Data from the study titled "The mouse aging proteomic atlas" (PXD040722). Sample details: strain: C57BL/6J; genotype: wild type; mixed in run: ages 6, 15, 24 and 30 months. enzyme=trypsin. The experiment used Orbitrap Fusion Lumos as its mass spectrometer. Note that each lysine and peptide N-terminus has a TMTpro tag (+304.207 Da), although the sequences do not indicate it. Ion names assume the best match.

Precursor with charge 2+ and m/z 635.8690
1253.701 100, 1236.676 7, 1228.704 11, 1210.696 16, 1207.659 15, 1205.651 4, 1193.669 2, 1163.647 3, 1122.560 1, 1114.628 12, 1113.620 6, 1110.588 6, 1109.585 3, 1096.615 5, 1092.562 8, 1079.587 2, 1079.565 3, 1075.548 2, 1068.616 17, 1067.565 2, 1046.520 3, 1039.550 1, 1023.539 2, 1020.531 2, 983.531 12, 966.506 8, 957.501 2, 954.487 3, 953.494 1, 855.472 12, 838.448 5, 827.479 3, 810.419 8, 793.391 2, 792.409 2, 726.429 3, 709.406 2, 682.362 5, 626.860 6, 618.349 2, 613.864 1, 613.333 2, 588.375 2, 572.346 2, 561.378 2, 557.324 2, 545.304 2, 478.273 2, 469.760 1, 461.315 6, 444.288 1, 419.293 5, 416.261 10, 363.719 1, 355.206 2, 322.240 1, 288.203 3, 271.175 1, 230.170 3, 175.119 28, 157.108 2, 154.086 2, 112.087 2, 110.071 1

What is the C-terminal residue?
Arginine, i.e. R.

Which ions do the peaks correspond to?
y1 +R at 175.119, y2 +L at 288.203, y3 +Q at 416.261, y4 +E at 545.304, y5 +H at 682.362, y6 +Q at 810.419, b1 +R at 461.315, b3 +QH at 726.429, b4 +E at 855.472, b5 +Q at 983.531, b6 +L at 1096.615, y1-H2O at 157.108, y2-NH3 at 271.175, y6-H2O at 792.409, y6-NH3 at 793.391, b2-NH3 at 572.346, b3-NH3 at 709.406, b4-NH3 at 838.448, b5-NH3 at 966.506, b6-NH3 at 1079.587, a2 at 561.378, a4 at 827.479, a6 at 1068.616, prec-H2O^2 at 626.860, imm. H at 110.071, imm. R-NH3 at 112.087

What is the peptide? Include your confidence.
RQHEQLR - near certain

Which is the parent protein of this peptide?
Cytoplasmic dynein 1 heavy chain 1 (Dync1h1, Q9JHU4), residues 469 to 475.

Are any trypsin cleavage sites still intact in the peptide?
The chain stayed uncut after R1, which makes 1.